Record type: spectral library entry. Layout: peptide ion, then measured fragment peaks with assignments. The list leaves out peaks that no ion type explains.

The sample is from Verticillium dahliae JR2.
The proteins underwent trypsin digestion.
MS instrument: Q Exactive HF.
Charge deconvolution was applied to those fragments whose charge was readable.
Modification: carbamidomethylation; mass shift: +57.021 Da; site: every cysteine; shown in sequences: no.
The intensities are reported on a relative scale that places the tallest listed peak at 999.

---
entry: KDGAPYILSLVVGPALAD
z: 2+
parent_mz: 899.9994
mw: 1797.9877
mz: [141.102, 155.082, 157.134, 169.098, 185.129, 201.124, 205.082, 226.119, 233.128, 244.094, 244.129, 254.150, 261.124, 282.181, 300.191, 318.166, 325.187, 339.203, 353.220, 372.189, 374.207, 486.260, 543.278, 642.348, 687.410, 717.394, 745.389, 858.474, 927.497, 945.503, 1030.597, 1040.577, 1058.589, 1139.640, 1157.658, 1256.727, 1313.750, 1481.833]
RelativeIntensity: [109, 230, 82, 296, 212, 119, 86, 558, 78, 76, 107, 89, 129, 263, 76, 111, 175, 373, 109, 187, 193, 321, 495, 202, 76, 80, 350, 309, 143, 213, 75, 330, 489, 90, 999, 739, 520, 108]
label: ["internal AP-28", "internal GP", "internal AL-28", "internal AP", "internal AL", "internal LS", "y2", "b2-18", "internal PY-28", "internal DGA", "b2", "internal VGP", "internal PY", "internal PAL", "internal SLV", "y3", "internal VGPA", "internal GPAL", "internal VVGP", "b4", "internal PYI", "y5", "y6", "y7", "internal PYILSL", "a7", "b7", "b8", "b9-18", "b9", "a10", "b10-18", "b10", "b11-18", "b11", "b12", "b13", "b15"]
Estimated confidence: confident

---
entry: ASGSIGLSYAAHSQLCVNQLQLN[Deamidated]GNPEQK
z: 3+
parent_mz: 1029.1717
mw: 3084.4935
mz: [243.109, 257.161, 258.106, 258.144, 275.170, 285.119, 303.130, 355.160, 356.192, 370.209, 388.218, 398.204, 416.212, 473.234, 484.246, 501.268, 568.311, 586.317, 615.302, 672.333, 769.344, 770.336, 787.359, 882.422, 883.421, 900.444, 972.975, 1010.492, 1011.477, 1115.550, 1141.588, 1250.596, 1252.621, 1269.628, 1327.146, 1330.632, 1383.688, 1443.719, 1603.746, 1642.793, 1702.809, 1816.833, 1883.909, 1970.949, 2108.011, 2653.250, 2670.285]
RelativeIntensity: [100, 55, 86, 102, 132, 256, 156, 110, 53, 99, 86, 135, 53, 50, 50, 655, 76, 42, 120, 590, 53, 57, 999, 52, 73, 683, 68, 77, 339, 42, 382, 85, 92, 82, 62, 115, 163, 196, 100, 77, 64, 104, 43, 40, 63, 93, 383]
label: ["internal NQ", "y2-18", "internal EQ", "y2-17", "y2", "b4-18", "b4", "internal PEQ", "internal NQL", "internal QLQ", "a5", "b5-18", "b5", "b6", "y4-17", "y4", "b7-18", "b7", "y5", "y6", "y7-18", "y7-17", "y7", "y8-18", "y8-17", "y8", "b19(2+)", "y9-18", "y9-17", "b12", "y10", "y22(2+)", "y11-17", "y11", "y24-17(2+)", "b14", "y12", "b15", "b16", "y14", "b17", "b18", "y16", "y17", "y18", "y24-17", "y24"]
Estimated confidence: confident

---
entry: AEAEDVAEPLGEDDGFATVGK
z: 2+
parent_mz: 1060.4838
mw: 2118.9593
mz: [173.092, 187.108, 201.087, 204.134, 215.103, 245.076, 272.124, 286.140, 300.155, 303.203, 312.117, 316.114, 330.129, 344.144, 383.155, 401.167, 404.250, 415.182, 445.156, 475.287, 498.179, 512.236, 516.192, 597.251, 615.262, 627.259, 653.320, 679.378, 686.300, 794.410, 815.341, 909.431, 1038.480, 1095.494, 1208.585, 1287.621, 1305.631, 1416.662, 1434.672, 1505.710, 1604.771]
RelativeIntensity: [55, 29, 222, 104, 34, 30, 156, 47, 31, 47, 31, 150, 27, 33, 26, 83, 59, 90, 49, 73, 83, 43, 145, 74, 164, 41, 32, 159, 107, 61, 70, 41, 27, 187, 30, 79, 999, 88, 160, 292, 38]
label: ["a2", "y2-17", "b2", "y2", "internal DV", "internal ED", "b3", "internal DVA", "internal VAE", "y3", "internal EAE-18", "internal AED", "internal EAE", "internal EDV", "b4-18", "b4", "y4", "internal AEDV", "internal EAED", "y5", "b5-18", "internal PLGED", "b5", "b6-18", "b6", "internal PLGEDD", "y13(2+)", "y7", "b7", "y8", "b8", "y9", "y10", "y11", "y12", "y13-18", "y13", "y14-18", "y14", "y15", "y16"]
Estimated confidence: confident